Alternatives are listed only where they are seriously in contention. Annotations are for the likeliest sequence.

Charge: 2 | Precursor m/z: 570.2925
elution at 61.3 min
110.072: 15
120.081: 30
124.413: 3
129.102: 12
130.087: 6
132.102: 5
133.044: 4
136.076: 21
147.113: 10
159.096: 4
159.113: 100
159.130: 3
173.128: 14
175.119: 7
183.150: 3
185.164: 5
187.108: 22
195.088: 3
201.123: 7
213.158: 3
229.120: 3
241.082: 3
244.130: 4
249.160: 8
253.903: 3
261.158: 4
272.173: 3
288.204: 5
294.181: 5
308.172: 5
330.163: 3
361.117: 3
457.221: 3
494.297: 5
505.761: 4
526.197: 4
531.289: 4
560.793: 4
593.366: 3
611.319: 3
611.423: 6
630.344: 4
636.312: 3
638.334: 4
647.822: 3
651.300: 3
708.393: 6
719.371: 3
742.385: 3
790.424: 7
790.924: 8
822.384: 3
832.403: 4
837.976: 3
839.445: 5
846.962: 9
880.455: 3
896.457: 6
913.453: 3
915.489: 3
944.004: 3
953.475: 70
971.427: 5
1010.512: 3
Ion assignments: y1+ +K (147.113) | y2+ +F (294.181) | y4+ +SL (494.297) | y5+ +V (593.366) | y6+ +D (708.393) | y8+ +GM (896.457) | y9+ +G (953.475) | b2+ +SV (187.108) | b3+ +G (244.130) | y1-H2O+ (129.102) | y1-NH3+ (130.087) | a2+ (159.113) | internal SL-CO (173.128) | internal SL (201.123) | internal LF (261.158) | internal GGMD (361.117) | Imm-F (120.081)
Peptide candidates:
* SVGGMDVSLFK - 99%
Modified residues: none | Chemical formula: C50H82N12O16S | Share of listed intensity explained: 58% | Cleavages seen: 7 of 10 | From protein: UDP-glucose:glycoprotein glucosyltransferase 1 (Uggt1, Q6P5E4) | Location: 852-862 | Protein's organism: Mus musculus | Precursor neutral mass: 1138.570 Da | Termini: one end was not made by the enzyme | Order taken from the database: S1-V2, G4-M5, S8-L9

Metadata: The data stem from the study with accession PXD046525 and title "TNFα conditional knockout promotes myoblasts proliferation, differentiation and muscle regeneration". In terms of species, the sample is from Mus musculus. Conditions of this sample: material: primary myoblasts; genotype: floxed control (Tnf flox); time: 2 days differentiation; extract: cytoplasmic protein fraction. The digestion used trypsin. Acquisition: HCD on Orbitrap Exploris 480.